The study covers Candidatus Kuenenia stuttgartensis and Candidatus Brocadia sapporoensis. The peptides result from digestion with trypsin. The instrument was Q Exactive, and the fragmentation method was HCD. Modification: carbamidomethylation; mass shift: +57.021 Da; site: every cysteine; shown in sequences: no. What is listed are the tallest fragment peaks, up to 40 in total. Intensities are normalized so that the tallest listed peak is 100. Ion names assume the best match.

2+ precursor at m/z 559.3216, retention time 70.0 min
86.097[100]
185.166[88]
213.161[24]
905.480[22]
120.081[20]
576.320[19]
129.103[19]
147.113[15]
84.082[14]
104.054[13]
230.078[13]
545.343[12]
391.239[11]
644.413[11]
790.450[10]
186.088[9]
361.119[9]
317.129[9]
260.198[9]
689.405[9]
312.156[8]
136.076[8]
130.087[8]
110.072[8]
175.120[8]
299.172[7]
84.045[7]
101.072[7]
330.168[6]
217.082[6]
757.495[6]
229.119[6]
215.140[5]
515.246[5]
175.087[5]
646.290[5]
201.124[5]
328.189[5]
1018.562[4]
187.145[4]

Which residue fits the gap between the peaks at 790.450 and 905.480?
The gap comes to 115.030. The residue that fits is aspartate (D), residue mass 115.027.

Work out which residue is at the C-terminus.
Residue: lysine (K).

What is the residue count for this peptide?
Its length is 10 residues.

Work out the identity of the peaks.
147.113 (y1), 260.198 (y2), 391.239 (y3), 576.320 (y5), 689.405 (y6), 790.450 (y7), 905.480 (y8), 1018.562 (y9), 213.161 (b2), 328.189 (b3), 129.103 (y1-H2O), 130.087 (y1-NH3), 185.166 (a2), 186.088 (internal-GQ), 187.145 (internal-TL-CO), 201.124 (internal-LD-CO), 215.140 (internal-TL), 217.082 (internal-DT), 229.119 (internal-LD), 299.172 (internal-LGQ), 312.156 (internal-LDT-H2O), 317.129 (internal-GQM), 330.168 (internal-LDT), 84.045 (imm Q-NH3), 84.082 (imm K-NH3), 86.097 (imm L/I), 101.072 (imm Q), 104.054 (imm M)

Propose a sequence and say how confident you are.
VLDTLGQMLK (near certain)
Another precursor seems to contribute: NDMLVGIISR (2+), giving 175.120 (y1), 230.078 (b2), 361.119 (b3), 545.343 (y5), 644.413 (y6), 757.495 (y7)